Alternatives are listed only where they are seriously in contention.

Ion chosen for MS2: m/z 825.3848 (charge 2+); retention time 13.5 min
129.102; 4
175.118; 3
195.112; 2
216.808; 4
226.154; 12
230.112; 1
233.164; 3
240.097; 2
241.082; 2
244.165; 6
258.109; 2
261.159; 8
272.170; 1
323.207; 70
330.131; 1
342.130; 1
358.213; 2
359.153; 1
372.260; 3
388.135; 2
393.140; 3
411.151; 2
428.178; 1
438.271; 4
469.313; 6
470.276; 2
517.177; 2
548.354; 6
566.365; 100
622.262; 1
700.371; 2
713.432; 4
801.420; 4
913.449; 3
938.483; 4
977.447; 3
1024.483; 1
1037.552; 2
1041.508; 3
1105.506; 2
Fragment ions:
- 175.118: y(1)
- 622.262: y(5)
- 977.447: y(10)
- 1105.506: y(11)
- 258.109: b(2)
- 359.153: b(3)
- 913.449: y(10)-CH4SO
- 1041.508: y(11)-CH4SO
- 240.097: b(2)-H2O
- 241.082: b(2)-NH3
- 342.130: b(3)-NH3
- 428.178: b(4)-H2O
- 230.112: a(2)
Peptide: QETSVQGGGALAM(+15.99)NDR (good, 90%)
Modifications: oxidation on M13
Molecular formula: C64H108N22O27S
Calculated monoisotopic mass: 1648.7475 Da
Bonds covered: 6 of 15
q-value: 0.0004
Species: Mus musculus
Stretches of unproven order: Q1-E2, S4-V5, G7-L11, A12-D15

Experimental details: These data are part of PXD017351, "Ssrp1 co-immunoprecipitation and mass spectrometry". The sample was obtained from Mus musculus. Anti-HA magnetic bead immunoprecipitation from cell lysates, SDS elution, SDS-PAGE, digestion and labelling; EASY-nLC 1200 coupled to Q Exactive HF-X; searched with Proteome Discoverer 2.2. Digestion enzyme: trypsin. Tandem mass spectra were obtained by HCD.